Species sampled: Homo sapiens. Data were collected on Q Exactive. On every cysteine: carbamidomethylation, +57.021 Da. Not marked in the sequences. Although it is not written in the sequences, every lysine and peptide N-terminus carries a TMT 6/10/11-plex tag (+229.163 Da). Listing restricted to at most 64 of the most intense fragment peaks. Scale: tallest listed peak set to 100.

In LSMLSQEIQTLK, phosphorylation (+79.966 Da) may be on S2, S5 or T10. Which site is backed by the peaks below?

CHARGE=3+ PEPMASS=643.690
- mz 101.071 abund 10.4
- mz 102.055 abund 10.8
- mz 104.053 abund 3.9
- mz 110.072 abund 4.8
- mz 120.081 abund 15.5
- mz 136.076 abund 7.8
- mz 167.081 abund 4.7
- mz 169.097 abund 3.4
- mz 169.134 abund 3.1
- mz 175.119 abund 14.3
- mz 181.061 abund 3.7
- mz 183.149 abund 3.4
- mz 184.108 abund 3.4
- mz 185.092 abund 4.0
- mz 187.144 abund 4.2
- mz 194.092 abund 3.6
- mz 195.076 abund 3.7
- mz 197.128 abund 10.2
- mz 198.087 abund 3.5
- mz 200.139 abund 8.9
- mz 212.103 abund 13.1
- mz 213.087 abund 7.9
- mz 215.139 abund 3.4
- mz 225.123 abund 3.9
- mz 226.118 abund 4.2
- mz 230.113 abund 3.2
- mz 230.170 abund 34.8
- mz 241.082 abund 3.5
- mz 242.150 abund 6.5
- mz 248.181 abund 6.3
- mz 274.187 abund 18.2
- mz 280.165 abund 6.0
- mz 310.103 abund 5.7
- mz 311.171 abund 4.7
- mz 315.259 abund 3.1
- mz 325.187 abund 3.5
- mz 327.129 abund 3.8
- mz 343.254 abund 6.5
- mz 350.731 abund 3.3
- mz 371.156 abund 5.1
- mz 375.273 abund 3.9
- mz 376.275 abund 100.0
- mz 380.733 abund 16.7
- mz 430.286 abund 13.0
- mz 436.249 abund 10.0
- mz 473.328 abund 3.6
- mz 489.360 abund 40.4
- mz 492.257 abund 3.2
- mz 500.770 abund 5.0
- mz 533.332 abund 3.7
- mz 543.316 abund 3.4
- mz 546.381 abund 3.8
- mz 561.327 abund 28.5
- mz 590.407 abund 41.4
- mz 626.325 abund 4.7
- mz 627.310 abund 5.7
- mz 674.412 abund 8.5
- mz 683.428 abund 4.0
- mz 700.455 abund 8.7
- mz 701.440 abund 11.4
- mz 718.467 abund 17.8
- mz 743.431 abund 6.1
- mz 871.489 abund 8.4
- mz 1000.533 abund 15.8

The modification must be on S5, not on S2, to fit b2 at 430.286, b3 at 561.327 and b4 at 674.412. S5, not T10, is consistent with y3 at 590.407 and y4 at 718.467. The modified site is S5, giving LSMLS[Phospho]QEIQTLK.

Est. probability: 0.99
Explained peaks:
* 376.275 = y1
* 489.360 = y2
* 590.407 = y3
* 718.467 = y4
* 343.254 = b1
* 430.286 = b2
* 561.327 = b3
* 674.412 = b4
* 700.455 = y4-H2O
* 701.440 = y4-NH3
* 350.731 = y4-H2O²⁺
* 543.316 = b3-H2O
* 743.431 = b5-H3PO4
* 871.489 = b6-H3PO4
* 1000.533 = b7-H3PO4
* 315.259 = a1
* 533.332 = a3
* 187.144 = internal TL-CO
* 197.128 = internal TL-H2O
* 212.103 = internal QT-H2O
* 215.139 = internal TL
* 230.113 = internal QT
* 242.150 = internal IQ
* 101.071 = imm. Q
* 102.055 = imm. E
* 104.053 = imm. M
* 230.170 = cleaved tag